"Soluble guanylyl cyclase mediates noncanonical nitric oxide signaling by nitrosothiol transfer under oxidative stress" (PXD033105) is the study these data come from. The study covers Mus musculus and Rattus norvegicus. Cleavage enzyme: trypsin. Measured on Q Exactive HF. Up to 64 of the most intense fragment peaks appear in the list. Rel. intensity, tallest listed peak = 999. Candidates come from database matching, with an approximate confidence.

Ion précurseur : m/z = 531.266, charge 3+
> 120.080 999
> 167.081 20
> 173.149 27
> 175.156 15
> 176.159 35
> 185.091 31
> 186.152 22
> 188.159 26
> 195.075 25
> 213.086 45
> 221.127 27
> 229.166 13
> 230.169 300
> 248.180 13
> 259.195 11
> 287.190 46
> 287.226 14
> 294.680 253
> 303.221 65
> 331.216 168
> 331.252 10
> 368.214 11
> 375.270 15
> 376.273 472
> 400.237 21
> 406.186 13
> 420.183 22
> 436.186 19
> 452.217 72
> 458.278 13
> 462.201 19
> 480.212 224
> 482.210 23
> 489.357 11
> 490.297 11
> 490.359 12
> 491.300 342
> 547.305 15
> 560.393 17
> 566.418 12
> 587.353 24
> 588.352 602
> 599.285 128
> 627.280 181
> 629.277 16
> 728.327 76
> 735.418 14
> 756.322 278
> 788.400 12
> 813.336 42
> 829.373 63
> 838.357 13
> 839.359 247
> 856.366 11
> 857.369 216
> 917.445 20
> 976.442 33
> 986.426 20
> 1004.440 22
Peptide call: (tmt)-TC(mmts)FETFPDK(tmt), very high, 99%
PTMs: a TMT 6/10/11-plex tag on the N-terminus, methylthio (MMTS) blocking on C2 and a TMT 6/10/11-plex tag on K9 | Calculated mass: 1590.7828 Da | Explained intensity: 88% | Observed mass: 1590.776 Da | Residues the ladder does not order: none
Identified fragments: y1 = 376.273, y2 = 491.300, y3 = 588.352, y3++ = 294.680, y4 = 735.418, y4++ = 368.214, b1 = 331.216, b2 = 480.212, b3 = 627.280, b4 = 756.322, b5 = 857.369, b6 = 1004.440, b2-H2O = 462.201, b5-H2O = 839.359, b6-H2O = 986.426, a1 = 303.221, a2 = 452.217, a3 = 599.285, a4 = 728.327, a5 = 829.373, a6 = 976.442, PD-CO internal = 185.091, PD internal = 213.086, imm(F) = 120.080, tag ion = 230.169